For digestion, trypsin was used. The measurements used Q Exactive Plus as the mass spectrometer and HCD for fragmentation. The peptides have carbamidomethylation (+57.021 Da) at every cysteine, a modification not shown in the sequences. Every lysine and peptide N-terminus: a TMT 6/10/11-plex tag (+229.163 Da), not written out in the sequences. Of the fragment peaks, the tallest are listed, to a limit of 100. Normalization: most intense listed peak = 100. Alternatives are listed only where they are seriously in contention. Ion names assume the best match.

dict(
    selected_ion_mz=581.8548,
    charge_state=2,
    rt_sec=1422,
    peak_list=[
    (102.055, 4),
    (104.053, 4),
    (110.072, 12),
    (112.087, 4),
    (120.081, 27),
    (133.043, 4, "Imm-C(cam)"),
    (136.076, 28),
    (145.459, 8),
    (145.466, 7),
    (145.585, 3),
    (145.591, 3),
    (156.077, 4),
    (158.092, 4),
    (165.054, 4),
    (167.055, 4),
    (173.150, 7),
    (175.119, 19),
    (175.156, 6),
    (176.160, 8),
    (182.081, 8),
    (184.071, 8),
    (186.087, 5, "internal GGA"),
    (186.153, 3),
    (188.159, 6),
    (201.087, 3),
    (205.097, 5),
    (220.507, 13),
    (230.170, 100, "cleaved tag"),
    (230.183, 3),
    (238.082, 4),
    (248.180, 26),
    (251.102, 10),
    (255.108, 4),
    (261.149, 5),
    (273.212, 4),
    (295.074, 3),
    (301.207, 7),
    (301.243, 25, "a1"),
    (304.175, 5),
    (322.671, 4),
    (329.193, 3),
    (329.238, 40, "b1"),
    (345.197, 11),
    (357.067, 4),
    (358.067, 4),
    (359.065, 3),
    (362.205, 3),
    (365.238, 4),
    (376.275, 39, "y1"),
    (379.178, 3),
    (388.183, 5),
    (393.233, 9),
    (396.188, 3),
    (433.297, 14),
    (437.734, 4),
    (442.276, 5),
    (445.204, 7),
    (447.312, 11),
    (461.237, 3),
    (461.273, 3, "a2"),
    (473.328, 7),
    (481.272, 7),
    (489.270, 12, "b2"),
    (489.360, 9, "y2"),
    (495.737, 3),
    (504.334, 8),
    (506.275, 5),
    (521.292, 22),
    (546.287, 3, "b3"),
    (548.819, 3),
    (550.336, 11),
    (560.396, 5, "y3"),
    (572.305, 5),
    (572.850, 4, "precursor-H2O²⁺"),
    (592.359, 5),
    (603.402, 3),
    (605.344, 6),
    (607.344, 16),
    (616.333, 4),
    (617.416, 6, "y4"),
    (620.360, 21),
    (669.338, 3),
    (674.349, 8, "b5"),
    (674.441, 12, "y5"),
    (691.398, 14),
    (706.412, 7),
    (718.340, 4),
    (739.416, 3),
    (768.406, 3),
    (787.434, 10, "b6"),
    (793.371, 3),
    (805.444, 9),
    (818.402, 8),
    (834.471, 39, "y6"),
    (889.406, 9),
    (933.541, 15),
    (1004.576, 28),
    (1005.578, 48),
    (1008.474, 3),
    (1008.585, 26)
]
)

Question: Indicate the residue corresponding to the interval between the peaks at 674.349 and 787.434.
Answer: Spacing 113.085 -> leucine or isoleucine (L/I), residue mass 113.084.

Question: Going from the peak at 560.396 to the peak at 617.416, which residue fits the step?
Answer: The residue mass of glycine (G) is 57.021, which matches the gap of 57.020.

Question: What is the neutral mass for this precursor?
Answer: The value is 1161.695 Da, the product of (m/z − 1.00728) and 2.

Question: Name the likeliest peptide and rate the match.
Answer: VCGGALK
Reliability: 99%

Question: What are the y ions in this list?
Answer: y1, y2, y3, y4, y5 and y6.

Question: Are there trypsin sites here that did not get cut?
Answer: Count: 0.